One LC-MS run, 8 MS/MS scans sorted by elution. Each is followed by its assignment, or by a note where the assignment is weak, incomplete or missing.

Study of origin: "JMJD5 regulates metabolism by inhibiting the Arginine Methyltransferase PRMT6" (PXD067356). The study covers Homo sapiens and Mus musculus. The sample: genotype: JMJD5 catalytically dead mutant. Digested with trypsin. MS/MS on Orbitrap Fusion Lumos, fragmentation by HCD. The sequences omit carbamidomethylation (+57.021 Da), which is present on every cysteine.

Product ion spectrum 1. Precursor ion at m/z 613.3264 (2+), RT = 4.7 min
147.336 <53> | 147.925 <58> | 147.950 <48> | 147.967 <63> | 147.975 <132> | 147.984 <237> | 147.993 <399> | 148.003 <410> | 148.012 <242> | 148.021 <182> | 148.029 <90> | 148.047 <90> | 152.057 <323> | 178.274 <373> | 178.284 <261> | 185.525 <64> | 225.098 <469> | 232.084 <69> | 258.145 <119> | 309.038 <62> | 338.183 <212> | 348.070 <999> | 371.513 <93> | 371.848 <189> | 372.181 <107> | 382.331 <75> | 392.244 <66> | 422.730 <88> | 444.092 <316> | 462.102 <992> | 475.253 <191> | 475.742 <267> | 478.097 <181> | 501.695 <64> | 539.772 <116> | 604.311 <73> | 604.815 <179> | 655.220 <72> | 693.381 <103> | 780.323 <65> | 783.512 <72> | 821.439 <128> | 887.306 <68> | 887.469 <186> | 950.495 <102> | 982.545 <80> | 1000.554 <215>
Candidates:
1. SHLARQQQEK via the M+1 peak (prob. 0.99)
Theoretical neutral mass: 1223.6371 Da
Matched intensity: 23%
Fragment ions: 225.098 [b2], 258.145 [y2-H2O], 338.183 [b3], 475.253 [b8^2], 539.772 [b9^2], 604.311 [parent-NH3^2], 604.815 [parent-NH3^2 iso1], 693.381 [b6], 821.439 [b7], 887.469 [y7], 982.545 [y8-H2O], 1000.554 [y8]

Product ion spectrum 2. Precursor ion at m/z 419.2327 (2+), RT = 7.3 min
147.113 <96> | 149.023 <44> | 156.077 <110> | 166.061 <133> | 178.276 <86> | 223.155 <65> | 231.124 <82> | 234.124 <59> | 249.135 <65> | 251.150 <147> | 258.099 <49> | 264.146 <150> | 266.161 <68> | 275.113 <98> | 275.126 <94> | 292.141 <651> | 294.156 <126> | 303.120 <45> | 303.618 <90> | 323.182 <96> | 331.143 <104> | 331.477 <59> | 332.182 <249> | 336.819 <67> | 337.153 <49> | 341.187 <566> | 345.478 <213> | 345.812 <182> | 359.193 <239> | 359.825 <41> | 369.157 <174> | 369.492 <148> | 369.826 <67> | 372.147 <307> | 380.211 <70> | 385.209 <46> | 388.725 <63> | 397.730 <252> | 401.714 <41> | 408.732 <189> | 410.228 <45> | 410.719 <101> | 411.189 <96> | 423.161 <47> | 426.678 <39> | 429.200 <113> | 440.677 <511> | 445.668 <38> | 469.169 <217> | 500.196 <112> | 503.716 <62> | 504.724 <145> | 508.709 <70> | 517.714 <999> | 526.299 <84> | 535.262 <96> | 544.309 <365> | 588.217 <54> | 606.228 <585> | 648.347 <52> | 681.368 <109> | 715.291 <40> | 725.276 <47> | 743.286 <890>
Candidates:
1. (+43.01)-LHGKPDK (prob. 0.80)
2. anything else (prob. 0.20)
Fragment ions: 147.113 [y1], 264.146 [y5-NH3^2], 266.161 [a2], 294.156 [b2], 323.182 [a3], 332.182 [y6-H2O^2], 341.187 [y6^2], 359.193 [y3], 410.228 [parent-H2O^2], 410.719 [parent-NH3^2], 526.299 [y5-H2O], 544.309 [y5], 681.368 [y6]

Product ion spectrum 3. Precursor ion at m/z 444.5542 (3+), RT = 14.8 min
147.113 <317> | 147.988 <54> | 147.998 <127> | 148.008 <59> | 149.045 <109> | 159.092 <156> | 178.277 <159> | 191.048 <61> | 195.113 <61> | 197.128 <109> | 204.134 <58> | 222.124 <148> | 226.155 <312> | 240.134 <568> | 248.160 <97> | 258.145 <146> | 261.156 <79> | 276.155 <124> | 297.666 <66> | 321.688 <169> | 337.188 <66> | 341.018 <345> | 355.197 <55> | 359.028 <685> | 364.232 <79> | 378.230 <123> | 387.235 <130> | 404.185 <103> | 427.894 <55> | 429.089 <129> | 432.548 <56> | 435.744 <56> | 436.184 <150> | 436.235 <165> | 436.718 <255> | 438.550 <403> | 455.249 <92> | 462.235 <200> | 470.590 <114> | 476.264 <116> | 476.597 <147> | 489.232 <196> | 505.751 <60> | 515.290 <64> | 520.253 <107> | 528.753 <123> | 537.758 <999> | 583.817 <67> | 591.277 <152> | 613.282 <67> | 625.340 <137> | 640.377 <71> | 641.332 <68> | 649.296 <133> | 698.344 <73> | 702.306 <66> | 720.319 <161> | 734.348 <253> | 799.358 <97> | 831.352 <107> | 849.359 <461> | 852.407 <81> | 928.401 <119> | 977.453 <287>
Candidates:
1. EKPKEEEWEK (prob. 0.99)
Theoretical neutral mass: 1330.6405 Da
Matched intensity: 50%
Fragment ions: 147.113 [y1], 159.092 [immonium W], 226.155 [int KP], 240.134 [b2-H2O], 258.145 [b2], 276.155 [y2], 297.666 [b5-H2O^2], 337.188 [b3-H2O], 355.197 [b3], 438.550 [parent-H2O^3], 462.235 [y3], 489.232 [y7^2], 528.753 [b8^2], 537.758 [y8^2], 591.277 [y4], 613.282 [int PKEEE], 702.306 [y5-H2O], 720.319 [y5], 799.358 [int PKEEEW], 831.352 [y6-H2O], 849.359 [y6], 852.407 [b7-H2O], 977.453 [y7]

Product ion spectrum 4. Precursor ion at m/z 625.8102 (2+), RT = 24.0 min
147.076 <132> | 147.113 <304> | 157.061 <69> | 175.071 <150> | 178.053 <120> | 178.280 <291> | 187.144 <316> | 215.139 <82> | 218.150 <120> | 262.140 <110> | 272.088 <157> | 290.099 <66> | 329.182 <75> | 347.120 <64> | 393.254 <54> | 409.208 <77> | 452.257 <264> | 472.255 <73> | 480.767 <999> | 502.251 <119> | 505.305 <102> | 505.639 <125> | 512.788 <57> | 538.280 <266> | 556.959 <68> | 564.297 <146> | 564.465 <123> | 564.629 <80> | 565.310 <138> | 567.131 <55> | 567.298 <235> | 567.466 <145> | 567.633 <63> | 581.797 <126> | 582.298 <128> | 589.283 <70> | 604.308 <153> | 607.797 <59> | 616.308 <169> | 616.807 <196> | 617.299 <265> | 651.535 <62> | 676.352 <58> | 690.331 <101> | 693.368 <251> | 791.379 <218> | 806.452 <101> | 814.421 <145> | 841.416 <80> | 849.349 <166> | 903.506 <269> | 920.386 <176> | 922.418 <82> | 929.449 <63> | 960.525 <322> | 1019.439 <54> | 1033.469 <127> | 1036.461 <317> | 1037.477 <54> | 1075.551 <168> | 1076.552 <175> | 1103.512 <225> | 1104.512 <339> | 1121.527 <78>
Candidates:
1. SSDGPIQRFDK via the M+1 peak (prob. 0.90)
Theoretical neutral mass: 1248.6099 Da
Matched intensity: 54%
Fragment ions: 147.076 [a2], 147.113 [y1], 157.061 [b2-H2O], 175.071 [b2], 262.140 [y2], 272.088 [b3-H2O], 290.099 [b3], 347.120 [b4], 409.208 [y3], 452.257 [y7^2], 472.255 [y8-NH3^2], 480.767 [y8^2], 538.280 [y9^2], 565.310 [y4], 581.797 [y10^2], 582.298 [y10^2 iso1], 616.308 [parent-H2O^2], 616.807 [parent-H2O^2 iso1], 693.368 [y5], 806.452 [y6], 841.416 [b8], 903.506 [y7], 960.525 [y8], 1075.551 [y9], 1076.552 [y9 iso1], 1103.512 [b10], 1104.512 [b10 iso1]

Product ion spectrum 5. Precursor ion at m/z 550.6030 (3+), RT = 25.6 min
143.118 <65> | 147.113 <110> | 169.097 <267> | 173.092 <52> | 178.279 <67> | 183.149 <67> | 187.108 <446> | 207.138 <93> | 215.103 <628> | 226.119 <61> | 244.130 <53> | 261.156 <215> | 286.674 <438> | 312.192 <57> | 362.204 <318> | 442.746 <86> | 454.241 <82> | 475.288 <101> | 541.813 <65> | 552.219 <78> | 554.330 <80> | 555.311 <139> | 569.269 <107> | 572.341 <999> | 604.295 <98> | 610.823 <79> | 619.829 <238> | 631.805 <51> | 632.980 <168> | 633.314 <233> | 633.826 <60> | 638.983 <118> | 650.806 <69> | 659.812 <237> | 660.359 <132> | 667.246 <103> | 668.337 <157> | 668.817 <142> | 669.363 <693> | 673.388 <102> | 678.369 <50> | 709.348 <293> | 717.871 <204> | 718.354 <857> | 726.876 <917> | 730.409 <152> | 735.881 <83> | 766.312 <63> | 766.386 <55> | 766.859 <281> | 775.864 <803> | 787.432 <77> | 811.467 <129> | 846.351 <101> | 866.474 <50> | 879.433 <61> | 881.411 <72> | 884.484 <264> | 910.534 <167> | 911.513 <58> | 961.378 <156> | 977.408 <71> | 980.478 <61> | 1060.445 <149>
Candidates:
1. VDVERS(+79.97)PGGTPLTNK (prob. 0.99)
Theoretical neutral mass: 1648.7822 Da
Matched intensity: 76%
Fragment ions: 147.113 [y1], 173.092 [y3-NH3^2], 187.108 [a2], 215.103 [b2], 244.130 [y2-NH3], 261.156 [y2], 286.674 [y5^2], 312.192 [int TPL], 362.204 [y3], 442.746 [y9^2], 475.288 [y4], 552.219 [int VERS(+79.97)], 554.330 [y5-H2O], 555.311 [y5-NH3], 572.341 [y5], 604.295 [y11^2], 619.829 [y12-H3PO4^2], 659.812 [y12-H2O^2], 668.337 [b6-H3PO4], 668.817 [y12^2], 669.363 [y13-H3PO4^2], 673.388 [y6], 709.348 [y13-H2O^2], 718.354 [y13^2], 726.876 [y14-H3PO4^2], 730.409 [y7], 766.312 [b6], 766.859 [y14-H2O^2], 775.864 [y14^2], 787.432 [y8], 866.474 [y9-H2O], 879.433 [b9-H3PO4], 884.484 [y9], 977.408 [b9], 980.478 [b10-H3PO4], 1060.445 [b10-H2O]

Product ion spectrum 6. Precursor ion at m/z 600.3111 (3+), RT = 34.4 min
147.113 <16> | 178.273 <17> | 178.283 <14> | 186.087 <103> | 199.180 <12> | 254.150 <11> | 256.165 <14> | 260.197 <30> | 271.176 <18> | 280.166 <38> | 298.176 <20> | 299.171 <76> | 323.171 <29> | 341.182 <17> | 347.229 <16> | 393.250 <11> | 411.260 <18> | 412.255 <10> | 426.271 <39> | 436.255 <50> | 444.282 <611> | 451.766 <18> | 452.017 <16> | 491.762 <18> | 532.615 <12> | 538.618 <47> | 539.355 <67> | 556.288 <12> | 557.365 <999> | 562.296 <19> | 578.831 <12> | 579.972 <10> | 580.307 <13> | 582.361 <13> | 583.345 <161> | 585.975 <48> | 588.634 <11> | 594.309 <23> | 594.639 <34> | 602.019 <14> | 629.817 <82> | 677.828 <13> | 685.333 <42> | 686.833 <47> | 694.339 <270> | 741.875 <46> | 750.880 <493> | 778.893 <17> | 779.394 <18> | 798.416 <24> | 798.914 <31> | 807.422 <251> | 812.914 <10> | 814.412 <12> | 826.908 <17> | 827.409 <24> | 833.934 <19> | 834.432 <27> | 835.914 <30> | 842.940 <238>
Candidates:
1. (+43.01)-AALLEFEERERQHK (prob. 0.85)
2. anything else (prob. 0.15)
Theoretical neutral mass: 1797.9122 Da
Matched intensity: 37%
Fragment ions: 147.113 [y1], 186.087 [b2], 271.176 [a3], 299.171 [b3], 412.255 [b4], 491.762 [y7^2], 538.618 [y12^3], 556.288 [y8^2], 562.296 [y13^3], 594.309 [parent-H2O^3], 594.639 [parent-NH3^3], 629.817 [y9^2], 741.875 [y11-H2O^2], 750.880 [y11^2], 798.416 [y12-H2O^2], 798.914 [y12-NH3^2], 807.422 [y12^2], 826.908 [b13^2], 827.409 [b13^2 iso1], 833.934 [y13-H2O^2], 834.432 [y13-NH3^2], 842.940 [y13^2]

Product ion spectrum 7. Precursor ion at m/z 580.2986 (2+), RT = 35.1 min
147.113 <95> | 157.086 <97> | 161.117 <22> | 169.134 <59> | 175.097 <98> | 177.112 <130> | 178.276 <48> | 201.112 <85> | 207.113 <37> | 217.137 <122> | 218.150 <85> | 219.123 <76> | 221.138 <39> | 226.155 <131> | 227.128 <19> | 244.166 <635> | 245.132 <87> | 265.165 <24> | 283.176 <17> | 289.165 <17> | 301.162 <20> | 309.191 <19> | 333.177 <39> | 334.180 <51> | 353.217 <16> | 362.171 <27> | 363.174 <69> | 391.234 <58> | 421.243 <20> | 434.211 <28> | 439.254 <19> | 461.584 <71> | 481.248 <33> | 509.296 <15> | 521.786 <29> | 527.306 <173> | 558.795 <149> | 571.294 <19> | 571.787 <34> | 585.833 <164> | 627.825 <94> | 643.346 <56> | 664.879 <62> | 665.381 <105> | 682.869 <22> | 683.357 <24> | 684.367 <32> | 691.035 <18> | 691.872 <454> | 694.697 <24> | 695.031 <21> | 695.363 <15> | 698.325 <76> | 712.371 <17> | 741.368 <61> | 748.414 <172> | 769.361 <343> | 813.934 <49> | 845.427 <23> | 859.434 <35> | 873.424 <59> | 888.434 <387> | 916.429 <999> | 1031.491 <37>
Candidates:
1. (+43.01)-TRFSYAFPK (prob. 0.70)
2. anything else (prob. 0.30)
Fragment ions: 147.113 [y1], 226.155 [y2-H2O], 244.166 [y2], 301.162 [b2], 391.234 [y3], 571.294 [parent-H2O^2], 571.787 [parent-NH3^2], 698.325 [b5], 712.371 [y6], 741.368 [a6], 769.361 [b6], 859.434 [y7], 888.434 [a7], 916.429 [b7]

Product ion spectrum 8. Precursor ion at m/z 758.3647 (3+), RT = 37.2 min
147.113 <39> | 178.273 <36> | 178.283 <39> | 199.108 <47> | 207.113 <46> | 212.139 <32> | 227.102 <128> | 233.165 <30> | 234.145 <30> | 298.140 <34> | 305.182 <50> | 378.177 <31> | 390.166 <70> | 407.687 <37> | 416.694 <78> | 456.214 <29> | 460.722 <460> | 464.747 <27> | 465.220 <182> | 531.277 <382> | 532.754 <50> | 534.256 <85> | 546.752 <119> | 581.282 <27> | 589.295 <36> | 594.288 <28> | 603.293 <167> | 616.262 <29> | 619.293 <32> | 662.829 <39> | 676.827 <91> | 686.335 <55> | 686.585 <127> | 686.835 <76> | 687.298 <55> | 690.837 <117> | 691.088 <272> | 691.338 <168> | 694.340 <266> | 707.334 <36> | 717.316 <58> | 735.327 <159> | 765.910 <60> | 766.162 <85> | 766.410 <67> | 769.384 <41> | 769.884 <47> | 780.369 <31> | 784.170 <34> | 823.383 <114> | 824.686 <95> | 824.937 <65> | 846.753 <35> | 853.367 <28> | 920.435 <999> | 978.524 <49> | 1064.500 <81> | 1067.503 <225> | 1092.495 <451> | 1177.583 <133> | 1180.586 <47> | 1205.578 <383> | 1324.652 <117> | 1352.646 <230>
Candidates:
1. SSSERSTPPYLFPEYPEASK via the M+1 peak (prob. 0.99)
Theoretical neutral mass: 2271.0695 Da
Matched intensity: 76%
Fragment ions: 147.113 [y1], 199.108 [int TP], 227.102 [int PE], 234.145 [y2], 298.140 [int PEA], 305.182 [y3], 390.166 [int PEY], 407.687 [b8-H2O^2], 416.694 [b8^2], 456.214 [b9-H2O^2], 460.722 [y8^2], 465.220 [b9^2], 531.277 [y5], 534.256 [y9^2], 546.752 [b10^2], 594.288 [b11-H2O^2], 603.293 [b11^2], 616.262 [int PEYPE], 676.827 [b12^2], 687.298 [int PEYPEA], 694.340 [y6], 707.334 [a7], 717.316 [b7-H2O], 735.327 [b7], 769.384 [y13^2], 769.884 [y13^2 iso1], 823.383 [y7], 920.435 [y8], 1064.500 [a10], 1067.503 [y9], 1092.495 [b10], 1177.583 [a11], 1180.586 [y10], 1205.578 [b11], 1324.652 [a12], 1352.646 [b12]